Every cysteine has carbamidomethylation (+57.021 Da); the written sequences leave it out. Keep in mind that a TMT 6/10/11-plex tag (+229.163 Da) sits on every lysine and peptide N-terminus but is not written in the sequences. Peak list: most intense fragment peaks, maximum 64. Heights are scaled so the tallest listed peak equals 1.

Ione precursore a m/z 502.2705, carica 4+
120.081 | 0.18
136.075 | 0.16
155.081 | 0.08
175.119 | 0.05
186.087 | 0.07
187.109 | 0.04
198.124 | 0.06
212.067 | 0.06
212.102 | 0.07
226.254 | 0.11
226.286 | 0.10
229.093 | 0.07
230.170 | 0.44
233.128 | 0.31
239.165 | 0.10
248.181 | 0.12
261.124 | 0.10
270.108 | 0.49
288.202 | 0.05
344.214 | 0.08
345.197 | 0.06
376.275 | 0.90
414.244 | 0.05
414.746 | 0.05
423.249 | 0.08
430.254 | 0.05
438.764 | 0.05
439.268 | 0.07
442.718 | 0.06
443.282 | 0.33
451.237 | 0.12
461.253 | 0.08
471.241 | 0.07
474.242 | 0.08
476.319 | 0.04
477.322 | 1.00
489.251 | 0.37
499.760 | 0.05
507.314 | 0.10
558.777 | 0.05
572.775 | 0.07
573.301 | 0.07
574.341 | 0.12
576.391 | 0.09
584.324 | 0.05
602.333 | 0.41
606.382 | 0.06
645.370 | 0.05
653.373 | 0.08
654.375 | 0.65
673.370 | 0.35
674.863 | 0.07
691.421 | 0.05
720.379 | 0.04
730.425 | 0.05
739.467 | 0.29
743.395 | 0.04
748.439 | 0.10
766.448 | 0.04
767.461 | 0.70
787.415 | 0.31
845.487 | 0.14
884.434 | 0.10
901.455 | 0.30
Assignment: DGSLANNPYPGDVTK
Assignment confidence: very high
Other possibilities: nothing close
Mods: only the fixed ones
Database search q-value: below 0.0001
Protein's organism: Homo sapiens
Observed mass: 2005.053 Da
Residues the ladder does not order: G2-S3, P8-Y9
Assigned peaks: 376.275 -> y1 | 477.322 -> y2 | 239.165 -> y2^2 | 576.391 -> y3 | 691.421 -> y4 | 748.439 -> y5 | 845.487 -> y6 | 423.249 -> y6^2 | 345.197 -> b1 | 489.251 -> b3 | 602.333 -> b4 | 673.370 -> b5 | 787.415 -> b6 | 901.455 -> b7 | 730.425 -> y5-18 | 414.244 -> y6-18^2 | 471.241 -> b3-18 | 584.324 -> b4-18 | 884.434 -> b7-17 | 461.253 -> a3 | 574.341 -> a4 | 155.081 -> int. PG | 186.087 -> int. AN | 212.102 -> int. NP | 229.093 -> int. NN | 233.128 -> int. PY-28 | 261.124 -> int. PY | 270.108 -> int. PGD | 136.075 -> Imm-Y | 230.170 -> cleaved tag | 414.746 -> y6-18^2 M+1

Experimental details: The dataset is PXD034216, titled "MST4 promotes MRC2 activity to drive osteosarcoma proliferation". The sample derives from Homo sapiens. Experimental condition: strain: SaOS-2; material: osteosarcoma cells; tmt mix: MST4 overexpression and empty vector control, three replicates each. Peptides were generated by digestion with trypsin. Mass spectrometer: Orbitrap Fusion. Fragmentation method: HCD.